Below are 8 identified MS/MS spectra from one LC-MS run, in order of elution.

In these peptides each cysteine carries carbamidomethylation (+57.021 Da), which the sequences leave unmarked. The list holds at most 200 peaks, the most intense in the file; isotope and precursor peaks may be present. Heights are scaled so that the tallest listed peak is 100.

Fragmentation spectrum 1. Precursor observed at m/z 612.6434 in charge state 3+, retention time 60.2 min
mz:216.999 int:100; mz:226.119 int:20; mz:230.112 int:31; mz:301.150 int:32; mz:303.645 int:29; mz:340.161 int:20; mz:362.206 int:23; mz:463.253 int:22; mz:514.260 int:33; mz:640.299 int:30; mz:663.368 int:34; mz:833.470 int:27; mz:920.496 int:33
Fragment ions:
ion	m/z
y3	362.206
y4	463.253
y6	663.368
y8	833.470
y9	920.496
b2	230.112
b3	301.150
b6	640.299
internal PQ	226.119
internal PQN	340.161
Shortlist:
1. TQAPQNFESGLSLTSQK | 0.99

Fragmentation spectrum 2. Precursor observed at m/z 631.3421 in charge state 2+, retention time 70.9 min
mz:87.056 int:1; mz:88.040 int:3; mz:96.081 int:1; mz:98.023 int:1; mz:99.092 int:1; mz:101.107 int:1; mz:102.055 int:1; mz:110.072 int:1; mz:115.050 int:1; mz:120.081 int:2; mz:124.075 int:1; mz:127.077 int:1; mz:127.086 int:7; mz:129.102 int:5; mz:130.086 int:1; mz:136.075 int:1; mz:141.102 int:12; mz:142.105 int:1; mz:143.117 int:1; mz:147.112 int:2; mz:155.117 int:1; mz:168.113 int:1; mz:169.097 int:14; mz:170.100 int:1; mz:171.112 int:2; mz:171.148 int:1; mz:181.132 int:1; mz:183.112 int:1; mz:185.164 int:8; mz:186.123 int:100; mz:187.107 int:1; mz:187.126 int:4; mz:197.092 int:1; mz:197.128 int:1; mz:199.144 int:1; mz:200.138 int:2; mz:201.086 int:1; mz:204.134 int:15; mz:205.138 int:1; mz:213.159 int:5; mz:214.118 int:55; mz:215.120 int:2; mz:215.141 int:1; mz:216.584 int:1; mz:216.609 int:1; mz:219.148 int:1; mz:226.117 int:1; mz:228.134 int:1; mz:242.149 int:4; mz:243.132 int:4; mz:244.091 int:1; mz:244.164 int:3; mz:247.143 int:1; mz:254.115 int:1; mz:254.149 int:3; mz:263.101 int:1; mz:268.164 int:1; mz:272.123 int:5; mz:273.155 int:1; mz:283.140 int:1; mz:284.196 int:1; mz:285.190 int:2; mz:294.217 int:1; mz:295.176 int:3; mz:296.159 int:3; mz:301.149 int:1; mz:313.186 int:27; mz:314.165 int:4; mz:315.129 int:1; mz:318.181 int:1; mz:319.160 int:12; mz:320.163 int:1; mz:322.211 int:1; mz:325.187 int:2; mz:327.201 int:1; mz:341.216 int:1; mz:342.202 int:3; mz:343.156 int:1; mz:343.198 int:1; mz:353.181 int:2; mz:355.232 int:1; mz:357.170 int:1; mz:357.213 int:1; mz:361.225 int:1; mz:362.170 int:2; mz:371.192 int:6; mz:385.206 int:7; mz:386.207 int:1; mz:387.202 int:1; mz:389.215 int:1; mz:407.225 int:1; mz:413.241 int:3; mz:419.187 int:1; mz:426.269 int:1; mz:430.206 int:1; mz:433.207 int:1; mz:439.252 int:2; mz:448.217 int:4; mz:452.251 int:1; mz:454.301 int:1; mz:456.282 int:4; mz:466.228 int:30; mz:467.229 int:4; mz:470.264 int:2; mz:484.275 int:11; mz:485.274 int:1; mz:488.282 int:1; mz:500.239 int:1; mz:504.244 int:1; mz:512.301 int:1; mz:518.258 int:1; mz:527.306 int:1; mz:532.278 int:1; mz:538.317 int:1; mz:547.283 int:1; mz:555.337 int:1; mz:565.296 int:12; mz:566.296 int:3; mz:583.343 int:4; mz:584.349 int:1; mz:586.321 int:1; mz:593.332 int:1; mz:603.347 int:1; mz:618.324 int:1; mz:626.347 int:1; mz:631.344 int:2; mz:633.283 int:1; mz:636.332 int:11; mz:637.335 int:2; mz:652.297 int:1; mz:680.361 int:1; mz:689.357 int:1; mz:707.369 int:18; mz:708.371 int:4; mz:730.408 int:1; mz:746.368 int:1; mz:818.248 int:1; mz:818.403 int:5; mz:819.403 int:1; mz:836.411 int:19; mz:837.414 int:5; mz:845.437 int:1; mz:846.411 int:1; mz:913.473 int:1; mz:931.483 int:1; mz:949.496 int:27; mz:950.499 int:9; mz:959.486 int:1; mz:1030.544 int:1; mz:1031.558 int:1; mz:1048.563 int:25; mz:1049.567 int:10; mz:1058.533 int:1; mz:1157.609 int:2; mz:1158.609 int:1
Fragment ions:
ion	m/z
y1	147.112
y2	204.134
y3	319.160
y4	466.228
y5	565.296
y6	636.332
y7	707.369
y8	836.411
y9	949.496
y10	1048.563
b2	214.118
b3	313.186
b4	426.269
b6	626.347
y1-18	129.102
y1-17	130.086
y2-17	187.107
y3-18	301.149
y4-18	448.217
y5-18	547.283
y6-18	618.324
y7-18	689.357
y8-18	818.403
y9-18	931.483
y10-18	1030.544
b2-17	197.092
b3-18	295.176
b3-17	296.159
b7-17	680.361
a1	87.056
a2	186.123
a3	285.190
parent^2	631.344
internal AV-28	143.117
internal AV	171.112
internal VV-28	171.148
internal VL-28	185.164
internal VV	199.144
internal EA	201.086
internal VL	213.159
internal VF-28	219.148
internal AAV	242.149
internal LE	243.132
internal VF	247.143
internal EAA-18	254.115
internal FD	263.101
internal EAA	272.123
internal AVF	318.181
internal VLE	342.202
internal VFD	362.170
internal EAAV	371.192
internal LEAA	385.206
internal AAVF	389.215
internal VLEA	413.241
internal VFDG	419.187
internal AVFD	433.207
D immonium	88.040
K immonium	101.107
E immonium	102.055
F immonium	120.081
a2 iso1	187.126
y2 iso1	205.138
b2 iso1	215.120
y3 iso1	320.163
internal LEAA iso1	386.207
y4 iso1	467.229
y5 iso1	566.296
y6 iso1	637.335
y7 iso1	708.371
y8-18 iso1	819.403
y8 iso1	837.414
y9 iso1	950.499
y10 iso1	1049.567
Shortlist:
1. NVVLEAAVFDGK | 0.99

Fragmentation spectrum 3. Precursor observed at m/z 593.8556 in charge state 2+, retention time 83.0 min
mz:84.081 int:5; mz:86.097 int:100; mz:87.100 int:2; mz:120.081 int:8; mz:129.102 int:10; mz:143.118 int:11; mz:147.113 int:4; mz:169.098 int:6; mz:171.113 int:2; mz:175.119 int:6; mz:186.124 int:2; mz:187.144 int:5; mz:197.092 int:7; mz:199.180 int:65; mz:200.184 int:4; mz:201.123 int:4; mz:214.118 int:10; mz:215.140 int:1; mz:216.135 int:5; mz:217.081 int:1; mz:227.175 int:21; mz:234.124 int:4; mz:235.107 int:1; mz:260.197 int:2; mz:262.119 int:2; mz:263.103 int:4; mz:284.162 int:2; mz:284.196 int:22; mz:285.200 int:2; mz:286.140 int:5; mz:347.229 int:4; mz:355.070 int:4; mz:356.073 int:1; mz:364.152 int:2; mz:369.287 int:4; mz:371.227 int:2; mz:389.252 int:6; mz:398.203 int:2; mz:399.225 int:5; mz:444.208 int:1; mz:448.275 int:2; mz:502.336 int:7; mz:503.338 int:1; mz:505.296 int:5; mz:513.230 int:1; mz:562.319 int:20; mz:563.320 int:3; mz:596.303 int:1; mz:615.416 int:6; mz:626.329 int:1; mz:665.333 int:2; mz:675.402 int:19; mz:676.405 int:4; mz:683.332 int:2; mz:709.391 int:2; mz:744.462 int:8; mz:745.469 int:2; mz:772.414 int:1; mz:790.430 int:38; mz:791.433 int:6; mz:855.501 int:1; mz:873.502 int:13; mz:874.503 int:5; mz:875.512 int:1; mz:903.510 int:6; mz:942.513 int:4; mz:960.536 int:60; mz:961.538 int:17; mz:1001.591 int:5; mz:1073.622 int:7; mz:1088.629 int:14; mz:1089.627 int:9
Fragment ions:
ion	m/z
y1	147.113
y2	260.197
y3	347.229
y4	448.275
y5	505.296
y6	562.319
y7	675.402
y8	790.430
y9	903.510
y10	960.536
y11	1073.622
b2	227.175
b3	284.196
y1-18	129.102
y8-18	772.414
y10-18	942.513
a2	199.180
internal LG-28	143.118
internal LG	171.113
internal SI	201.123
internal GID	286.140
internal LGID	399.225
K-17 immonium	84.081
L/I immonium	86.097
L/I immonium iso1	87.100
a2 iso1	200.184
b3 iso1	285.200
y6 iso1	563.320
y7 iso1	676.405
y8 iso1	791.433
y10 iso1	961.538
Shortlist:
1. LLGIDLGGTSIK | 0.99

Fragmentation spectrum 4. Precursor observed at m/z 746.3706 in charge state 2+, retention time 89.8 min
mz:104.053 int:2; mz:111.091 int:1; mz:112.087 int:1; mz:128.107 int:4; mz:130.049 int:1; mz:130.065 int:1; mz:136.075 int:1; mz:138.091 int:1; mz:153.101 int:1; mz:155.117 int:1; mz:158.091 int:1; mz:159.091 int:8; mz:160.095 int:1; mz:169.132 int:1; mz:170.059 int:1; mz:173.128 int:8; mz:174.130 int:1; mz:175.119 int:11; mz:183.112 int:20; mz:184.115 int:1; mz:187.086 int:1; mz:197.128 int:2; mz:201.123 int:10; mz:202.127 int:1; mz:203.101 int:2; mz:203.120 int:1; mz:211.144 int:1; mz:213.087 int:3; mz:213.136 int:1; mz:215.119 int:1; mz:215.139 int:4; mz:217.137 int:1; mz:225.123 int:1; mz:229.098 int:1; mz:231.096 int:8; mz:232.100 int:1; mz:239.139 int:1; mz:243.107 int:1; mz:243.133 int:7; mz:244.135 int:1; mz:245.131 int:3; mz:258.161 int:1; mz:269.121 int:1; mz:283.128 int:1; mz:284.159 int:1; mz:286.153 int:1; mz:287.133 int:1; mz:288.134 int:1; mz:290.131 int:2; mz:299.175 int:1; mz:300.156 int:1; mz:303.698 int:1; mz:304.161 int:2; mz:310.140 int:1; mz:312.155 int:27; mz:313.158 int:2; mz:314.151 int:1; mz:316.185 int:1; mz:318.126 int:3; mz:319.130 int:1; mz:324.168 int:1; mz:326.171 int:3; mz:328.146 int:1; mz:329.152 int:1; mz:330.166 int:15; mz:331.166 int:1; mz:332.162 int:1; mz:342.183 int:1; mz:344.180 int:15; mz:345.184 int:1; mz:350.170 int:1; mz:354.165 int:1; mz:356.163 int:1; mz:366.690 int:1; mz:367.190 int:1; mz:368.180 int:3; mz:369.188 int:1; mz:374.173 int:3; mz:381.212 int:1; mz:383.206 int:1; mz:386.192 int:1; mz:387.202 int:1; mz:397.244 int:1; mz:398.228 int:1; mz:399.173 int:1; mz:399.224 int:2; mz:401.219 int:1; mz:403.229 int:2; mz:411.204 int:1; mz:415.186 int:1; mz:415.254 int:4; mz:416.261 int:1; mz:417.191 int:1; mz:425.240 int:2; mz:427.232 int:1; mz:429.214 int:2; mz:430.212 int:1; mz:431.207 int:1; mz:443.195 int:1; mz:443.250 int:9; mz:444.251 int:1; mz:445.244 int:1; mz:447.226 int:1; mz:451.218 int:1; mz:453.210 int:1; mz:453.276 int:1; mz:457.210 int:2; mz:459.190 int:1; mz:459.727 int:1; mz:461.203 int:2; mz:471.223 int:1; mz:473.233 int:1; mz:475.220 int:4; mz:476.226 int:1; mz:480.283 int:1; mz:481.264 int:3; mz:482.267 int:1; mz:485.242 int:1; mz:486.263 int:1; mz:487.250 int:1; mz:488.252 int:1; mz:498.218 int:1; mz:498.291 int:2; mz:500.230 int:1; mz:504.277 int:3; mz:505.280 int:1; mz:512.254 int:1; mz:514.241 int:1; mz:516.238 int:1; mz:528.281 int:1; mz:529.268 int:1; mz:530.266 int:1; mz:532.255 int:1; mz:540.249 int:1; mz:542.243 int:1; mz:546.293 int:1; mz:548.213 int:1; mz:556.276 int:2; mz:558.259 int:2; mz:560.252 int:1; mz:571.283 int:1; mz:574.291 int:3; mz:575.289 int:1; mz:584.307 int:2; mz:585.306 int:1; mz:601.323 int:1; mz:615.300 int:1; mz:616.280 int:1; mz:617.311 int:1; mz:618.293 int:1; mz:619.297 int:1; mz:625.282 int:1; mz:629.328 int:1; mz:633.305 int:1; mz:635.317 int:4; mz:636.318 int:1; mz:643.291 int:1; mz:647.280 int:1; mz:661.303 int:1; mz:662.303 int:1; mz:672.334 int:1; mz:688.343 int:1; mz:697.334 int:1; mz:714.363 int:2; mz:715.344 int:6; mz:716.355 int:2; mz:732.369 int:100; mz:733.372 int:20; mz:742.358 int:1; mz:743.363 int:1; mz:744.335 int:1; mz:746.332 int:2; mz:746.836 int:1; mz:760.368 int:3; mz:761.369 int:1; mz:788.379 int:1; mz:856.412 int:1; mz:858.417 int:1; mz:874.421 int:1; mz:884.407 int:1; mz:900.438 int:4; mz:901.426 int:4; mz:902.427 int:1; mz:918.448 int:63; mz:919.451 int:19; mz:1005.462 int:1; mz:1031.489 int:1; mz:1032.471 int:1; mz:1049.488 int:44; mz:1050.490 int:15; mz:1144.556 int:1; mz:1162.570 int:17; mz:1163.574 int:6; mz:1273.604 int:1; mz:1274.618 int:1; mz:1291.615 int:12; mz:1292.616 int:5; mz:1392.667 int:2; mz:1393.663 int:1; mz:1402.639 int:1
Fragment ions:
ion	m/z
y1	175.119
y2	304.161
y3	403.229
y4	504.277
y5	635.317
y6	732.369
y6^2	366.690
y7	918.448
y7^2	459.727
y8	1049.488
y9	1162.570
y10	1291.615
y11	1392.667
b2	201.123
b3	330.166
b4	443.250
b5	574.291
b6	760.368
y1-17	158.091
y2-18	286.153
y2-17	287.133
y4-18	486.263
y4-17	487.250
y5-18	617.311
y5-17	618.293
y6-18	714.363
y6-17	715.344
y7-18	900.438
y7-17	901.426
y7-17^2	451.218
y8-17	1032.471
y8-18^2	516.238
y9-18	1144.556
y10-18	1273.604
b2-18	183.112
b3-18	312.155
b4-18	425.240
b5-18	556.276
b6-18	742.358
a2	173.128
a4	415.254
a5	546.293
internal TE-28	203.101
internal TE-18	213.087
internal EL-28	215.139
internal LM-28	217.137
internal EL-18	225.123
internal TE	231.096
internal EL	243.133
internal LM	245.131
internal MW-28	290.131
internal MTV-18	314.151
internal MW	318.126
internal TEL-18	326.171
internal MTV	332.162
internal TEL	344.180
internal ELM-18	356.163
internal ELM	374.173
internal PMTV	429.214
internal LMW	431.207
internal MTVE	461.203
internal TELM	475.220
internal PMTVE	558.259
internal ELMW	560.252
M immonium	104.053
R-17 immonium	112.087
W immonium	159.091
W immonium iso1	160.095
a2 iso1	174.130
b2-18 iso1	184.115
b2 iso1	202.127
internal TE iso1	232.100
internal EL iso1	244.135
y2-17 iso1	288.134
b3-18 iso1	313.158
internal MW iso1	319.130
b3 iso1	331.166
internal TEL iso1	345.184
y6^2 iso1	367.190
a4 iso1	416.261
b4 iso1	444.251
internal TELM iso1	476.226
y4-17 iso1	488.252
y4 iso1	505.280
b5 iso1	575.289
y5-17 iso1	619.297
y5 iso1	636.318
y6 iso1	733.372
b6-18 iso1	743.363
b6 iso1	761.369
y7-17 iso1	902.427
y7 iso1	919.451
y8 iso1	1050.490
y9 iso1	1163.574
y10-18 iso1	1274.618
y10 iso1	1292.616
y11 iso1	1393.663
Shortlist:
1. VTELMWPMTVER | 0.99

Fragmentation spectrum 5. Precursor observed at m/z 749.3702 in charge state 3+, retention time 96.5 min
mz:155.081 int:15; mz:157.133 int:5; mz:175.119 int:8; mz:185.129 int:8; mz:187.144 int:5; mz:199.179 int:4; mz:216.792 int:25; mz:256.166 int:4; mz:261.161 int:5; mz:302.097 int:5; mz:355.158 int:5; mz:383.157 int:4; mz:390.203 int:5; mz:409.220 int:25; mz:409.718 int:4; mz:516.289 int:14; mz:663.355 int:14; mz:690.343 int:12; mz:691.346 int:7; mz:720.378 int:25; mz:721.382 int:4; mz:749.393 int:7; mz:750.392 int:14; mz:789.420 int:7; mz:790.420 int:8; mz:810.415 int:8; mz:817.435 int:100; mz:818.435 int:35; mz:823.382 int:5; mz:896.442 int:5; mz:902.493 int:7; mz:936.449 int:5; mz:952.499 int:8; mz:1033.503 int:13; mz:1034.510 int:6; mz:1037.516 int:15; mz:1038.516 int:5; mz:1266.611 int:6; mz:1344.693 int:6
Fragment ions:
ion	m/z
y1	175.119
y5	516.289
y6	663.355
y7	720.378
y8	817.435
y8^2	409.220
y10	1037.516
b2	185.129
b3	256.166
b9	936.449
b13	1266.611
a2	157.133
internal PG	155.081
y7 iso1	721.382
y8 iso1	818.435
y10 iso1	1038.516
Shortlist:
1. LAAAFM(+15.99)DSLATTGYPGFGNGLR | 0.90

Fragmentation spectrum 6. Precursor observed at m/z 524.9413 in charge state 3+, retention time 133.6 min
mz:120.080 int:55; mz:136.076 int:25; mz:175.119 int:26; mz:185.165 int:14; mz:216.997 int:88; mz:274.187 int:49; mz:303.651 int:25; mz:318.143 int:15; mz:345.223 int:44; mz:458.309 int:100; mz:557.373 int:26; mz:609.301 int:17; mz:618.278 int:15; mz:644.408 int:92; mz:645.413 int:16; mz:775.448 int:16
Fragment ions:
ion	m/z
y1	175.119
y3	345.223
y4	458.309
y5	557.373
y6	644.408
y7	775.448
b3-18	318.143
F immonium	120.080
Y immonium	136.076
y6 iso1	645.413
Shortlist:
1. TSFIDYAMSVIVAR | 0.90

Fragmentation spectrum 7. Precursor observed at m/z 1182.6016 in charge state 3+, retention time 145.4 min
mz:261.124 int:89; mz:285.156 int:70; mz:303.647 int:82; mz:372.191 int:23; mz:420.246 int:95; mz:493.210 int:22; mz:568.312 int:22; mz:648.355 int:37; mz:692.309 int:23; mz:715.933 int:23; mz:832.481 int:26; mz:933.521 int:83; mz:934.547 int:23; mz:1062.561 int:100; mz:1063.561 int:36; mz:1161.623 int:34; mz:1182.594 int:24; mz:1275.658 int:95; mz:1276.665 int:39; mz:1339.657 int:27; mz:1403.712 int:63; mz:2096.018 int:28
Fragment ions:
ion	m/z
y4	420.246
y6	648.355
y8	832.481
y9	933.521
y10	1062.561
y11	1161.623
y12	1275.658
y13	1403.712
b3	285.156
b4	372.191
b6-18	568.312
parent^3	1182.594
internal PY	261.124
internal PYMT	493.210
internal PYMTAQ	692.309
y10 iso1	1063.561
y12 iso1	1276.665
Shortlist:
1. NAVSTIFQSYNLLPYMTAQQNVETALDISSVK | 0.90

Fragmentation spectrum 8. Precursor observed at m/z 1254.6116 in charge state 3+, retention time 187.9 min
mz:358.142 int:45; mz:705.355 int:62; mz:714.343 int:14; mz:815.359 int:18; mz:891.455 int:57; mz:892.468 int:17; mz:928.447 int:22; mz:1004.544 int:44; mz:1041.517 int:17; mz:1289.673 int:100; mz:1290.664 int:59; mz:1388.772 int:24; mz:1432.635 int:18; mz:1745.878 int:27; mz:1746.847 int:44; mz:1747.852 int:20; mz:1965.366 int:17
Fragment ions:
ion	m/z
y6	705.355
y8	891.455
y9	1004.544
y12	1289.673
y13	1388.772
y16	1745.878
b8	815.359
b9	928.447
b10	1041.517
internal PEM	358.142
Shortlist:
1. GLAM(+15.99)DPDVLLFDEPTSALDPEMVGEVLSVMQDLAK | 0.90

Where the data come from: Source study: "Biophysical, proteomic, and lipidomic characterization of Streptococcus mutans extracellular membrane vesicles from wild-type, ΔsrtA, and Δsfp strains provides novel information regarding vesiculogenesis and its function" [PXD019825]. The biological source of the sample is Streptococcus mutans serotype C. Digestion: trypsin. The peptides were measured on Q Exactive HF.